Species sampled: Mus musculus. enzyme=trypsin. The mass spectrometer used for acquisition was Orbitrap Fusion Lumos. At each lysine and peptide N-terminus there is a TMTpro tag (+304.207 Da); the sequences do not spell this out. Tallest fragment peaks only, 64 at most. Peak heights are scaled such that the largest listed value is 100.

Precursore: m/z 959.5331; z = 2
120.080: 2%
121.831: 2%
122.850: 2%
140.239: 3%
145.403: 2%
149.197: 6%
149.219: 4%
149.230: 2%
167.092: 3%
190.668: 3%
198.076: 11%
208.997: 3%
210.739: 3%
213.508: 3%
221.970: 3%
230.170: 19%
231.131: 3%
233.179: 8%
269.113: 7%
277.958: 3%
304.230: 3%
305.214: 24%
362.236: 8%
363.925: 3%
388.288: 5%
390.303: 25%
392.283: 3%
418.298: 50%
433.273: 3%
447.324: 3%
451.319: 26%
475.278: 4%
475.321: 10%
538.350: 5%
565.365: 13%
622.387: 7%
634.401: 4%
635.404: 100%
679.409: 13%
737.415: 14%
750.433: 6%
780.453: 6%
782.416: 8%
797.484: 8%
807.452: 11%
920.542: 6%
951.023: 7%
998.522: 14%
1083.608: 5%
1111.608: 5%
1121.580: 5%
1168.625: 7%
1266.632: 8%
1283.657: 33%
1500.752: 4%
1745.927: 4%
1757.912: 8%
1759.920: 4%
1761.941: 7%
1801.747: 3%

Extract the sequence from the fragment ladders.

Precursor (2+) at m/z 959.5331: neutral mass 1917.052 Da.

y ladder from the C-terminus, baseline water + proton = 19.018:
y1 451.319: +432.301 = K(+304.21)
y2 538.350: +87.031 = S
y3 635.404: +97.054 = P
y4 750.433: +115.029 = D
y5 807.452: +57.019 = G
y6 920.542: +113.090 = L/I
y 1500.752: +580.210 = unidentified residues
From the last y ion up to MH+: 417.31 = L/I with the terminal +304.21

From the N-terminus, the b series, with one proton (1.007) as its origin:
b1 418.298: +417.291 = L/I with the terminal +304.21
b2 565.365: +147.067 = F
b3 679.409: +114.044 = N
b4 780.453: +101.044 = T
b 998.522: +218.069 = a gap that may be A + M(+15.99), or M + S (this step gives no order)
b 1111.608: +113.086 = L/I
b 1168.625: +57.017 = G
b 1283.657: +115.032 = D
From the final b ion to the whole peptide (MH+ minus water): 616.39 = unidentified residues

Sequence with mass gaps: LFNT<gap 218.069>LGDPSK. Mass does not tell L from I, so L stands for either.

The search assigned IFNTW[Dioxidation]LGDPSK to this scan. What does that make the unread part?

218.069 = W[Dioxidation] (calculated 218.069)
Whole peptide: calculated 1917.049 Da, measured 1917.052.

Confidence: 0.90
Peaks accounted for: 635.40 is y_3; 418.30 is b_1; 1283.66 is b_8; 451.32 is y_1; 390.30 is a_1; 305.21 is whole tag; 998.52 is b_5; 565.37 is b_2; 679.41 is b_3; 807.45 is y_5; 1266.63 is b_8-NH3; 951.02 is p-NH3++; 1168.63 is b_7; 920.54 is y_6; 780.45 is b_4; 750.43 is y_4; 1083.61 is a_6; 1111.61 is b_6; 1121.58 is y_7-NH3; 538.35 is y_2; 1500.75 is y_10; 120.08 is imm(F)